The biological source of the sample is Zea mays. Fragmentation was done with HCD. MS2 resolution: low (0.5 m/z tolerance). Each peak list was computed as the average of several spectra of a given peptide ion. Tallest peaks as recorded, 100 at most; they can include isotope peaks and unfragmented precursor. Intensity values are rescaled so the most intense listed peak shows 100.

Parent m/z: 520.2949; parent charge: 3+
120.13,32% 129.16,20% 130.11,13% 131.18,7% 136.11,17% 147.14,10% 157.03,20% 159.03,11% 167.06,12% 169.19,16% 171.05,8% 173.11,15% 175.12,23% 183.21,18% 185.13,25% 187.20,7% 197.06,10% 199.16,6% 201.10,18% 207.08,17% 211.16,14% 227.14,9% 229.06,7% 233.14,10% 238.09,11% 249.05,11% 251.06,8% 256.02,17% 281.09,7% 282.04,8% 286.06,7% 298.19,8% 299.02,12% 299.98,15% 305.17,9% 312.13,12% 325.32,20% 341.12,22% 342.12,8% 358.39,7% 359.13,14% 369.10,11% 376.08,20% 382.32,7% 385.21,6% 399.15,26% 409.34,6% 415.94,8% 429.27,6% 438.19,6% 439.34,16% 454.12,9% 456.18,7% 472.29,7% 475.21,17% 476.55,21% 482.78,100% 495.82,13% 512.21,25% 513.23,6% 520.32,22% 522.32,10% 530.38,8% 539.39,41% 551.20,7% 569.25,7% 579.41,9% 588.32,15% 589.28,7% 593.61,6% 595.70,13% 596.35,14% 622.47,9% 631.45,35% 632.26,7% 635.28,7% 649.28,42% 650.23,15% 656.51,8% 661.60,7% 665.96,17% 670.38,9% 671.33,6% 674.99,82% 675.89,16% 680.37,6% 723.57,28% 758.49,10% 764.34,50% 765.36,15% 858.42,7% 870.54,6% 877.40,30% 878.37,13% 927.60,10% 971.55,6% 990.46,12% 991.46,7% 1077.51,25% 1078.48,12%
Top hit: LPSALSLLDHLSHR
P(correct): 0.99
Mods: none
Calculated monoisotopic mass: 1557.8627 Da
Matched intensity: 47%
Identified fragments: y1-H2O or y2 2+ at 157.03, y1 at 175.12, b2 at 211.16, b3 at 298.19, y2 at 312.13, b4 at 369.10, y3 at 399.15, y7 2+ at 439.34, y13 3+ at 482.78, y8 2+ at 495.82, y4 at 512.21, y4 M+1 at 513.23, y9 2+ at 539.39, b6-H2O at 551.20, b6 at 569.25, y10 2+ at 595.70, y11 2+ at 631.45, y5 at 649.28, y5 M+1 at 650.23, y12 2+ at 674.99, y13 2+ at 723.57, y6 at 764.34, y6 M+1 at 765.36, y7 at 877.40, y7 M+1 at 878.37, y8 at 990.46, y8 M+1 at 991.46, y9 at 1077.51, y9 M+1 at 1078.48